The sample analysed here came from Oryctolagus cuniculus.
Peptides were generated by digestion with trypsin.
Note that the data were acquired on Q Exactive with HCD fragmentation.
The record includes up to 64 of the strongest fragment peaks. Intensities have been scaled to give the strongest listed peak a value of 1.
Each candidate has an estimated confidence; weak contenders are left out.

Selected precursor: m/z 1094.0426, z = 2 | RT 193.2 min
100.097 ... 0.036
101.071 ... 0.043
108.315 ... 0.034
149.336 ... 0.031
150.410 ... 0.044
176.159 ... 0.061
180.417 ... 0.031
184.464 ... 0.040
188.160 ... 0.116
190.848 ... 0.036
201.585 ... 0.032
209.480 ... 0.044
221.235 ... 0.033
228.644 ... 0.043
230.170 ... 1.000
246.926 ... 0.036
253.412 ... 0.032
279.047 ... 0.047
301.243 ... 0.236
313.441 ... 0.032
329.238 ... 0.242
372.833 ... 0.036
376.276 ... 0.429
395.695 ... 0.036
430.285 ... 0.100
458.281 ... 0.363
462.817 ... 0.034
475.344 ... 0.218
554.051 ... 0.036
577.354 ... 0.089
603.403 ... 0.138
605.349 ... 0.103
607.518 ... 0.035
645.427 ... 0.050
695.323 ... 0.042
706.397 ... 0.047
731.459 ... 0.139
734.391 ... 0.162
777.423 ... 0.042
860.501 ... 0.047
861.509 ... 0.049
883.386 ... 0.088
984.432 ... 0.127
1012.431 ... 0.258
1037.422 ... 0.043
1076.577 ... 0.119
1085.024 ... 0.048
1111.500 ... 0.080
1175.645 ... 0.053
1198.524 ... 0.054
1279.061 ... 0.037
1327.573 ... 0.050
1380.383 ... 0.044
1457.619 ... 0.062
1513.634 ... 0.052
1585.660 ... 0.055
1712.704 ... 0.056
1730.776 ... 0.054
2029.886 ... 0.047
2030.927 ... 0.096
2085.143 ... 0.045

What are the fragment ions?
376.276 (y1), 475.344 (y2), 603.403 (y3), 731.459 (y5), 860.501 (y6), 1076.577 (y8), 1175.645 (y9), 329.238 (b1), 458.281 (b2), 605.349 (b3), 734.391 (b4), 883.386 (b5), 1012.431 (b6), 1111.500 (b7), 1198.524 (b8), 1327.573 (b9), 1513.634 (b11), 301.243 (a1), 430.285 (a2), 577.354 (a3), 706.397 (a4), 984.432 (a6), 1085.024 (parent-H2O++), 279.047 (internal EC(mmts)), 101.071 (immonium Q), 230.170 (tag ion), 861.509 (y6 iso1)

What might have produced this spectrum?
(tmt)-VEFEC(mmts)EVSEEGAQVK(tmt)
Match probability: 0.99
Not ruled out: none close